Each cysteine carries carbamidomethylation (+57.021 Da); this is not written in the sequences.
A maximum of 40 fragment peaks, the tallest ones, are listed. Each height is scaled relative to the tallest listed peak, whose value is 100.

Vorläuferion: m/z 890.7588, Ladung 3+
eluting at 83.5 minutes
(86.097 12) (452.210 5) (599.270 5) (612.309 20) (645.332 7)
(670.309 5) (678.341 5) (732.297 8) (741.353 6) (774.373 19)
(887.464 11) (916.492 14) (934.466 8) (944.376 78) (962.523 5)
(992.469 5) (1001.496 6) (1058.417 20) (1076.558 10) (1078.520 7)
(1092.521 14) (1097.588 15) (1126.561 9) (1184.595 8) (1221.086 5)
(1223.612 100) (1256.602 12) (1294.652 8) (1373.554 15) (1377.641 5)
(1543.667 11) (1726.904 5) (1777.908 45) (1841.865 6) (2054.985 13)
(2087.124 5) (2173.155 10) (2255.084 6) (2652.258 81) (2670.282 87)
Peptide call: QTGSIEAAAGKLGISDLNPDNADHEF (prob. 0.90)
Modified residues: none
Elemental formula: C113H176N32O43
Calculated mass: 2669.2569 Da
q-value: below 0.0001
Peak annotations: 86.10 -> imm(L/I); 599.27 -> b6-NH3; 670.31 -> b7-NH3; 732.30 -> y6; 741.35 -> b8-NH3; 944.38 -> y8; 992.47 -> y19^2; 1058.42 -> y9; 1092.52 -> y21^2; 1221.09 -> y24^2; 1373.55 -> y12; 1543.67 -> y14; 1726.90 -> b18; 1841.87 -> y17; 2054.99 -> y20; 2670.28 -> parent

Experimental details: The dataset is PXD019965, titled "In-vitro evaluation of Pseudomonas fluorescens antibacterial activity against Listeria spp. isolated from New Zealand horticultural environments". The biological source of the sample is Pseudomonas fluorescens. Recorded for this sample: material: cells; medium: BHI broth; time: 24 h growth; extract: whole-cell lysate, tryptic digest. Peptides were produced with trypsin as the protease. The experiment used TripleTOF 6600 as its mass spectrometer.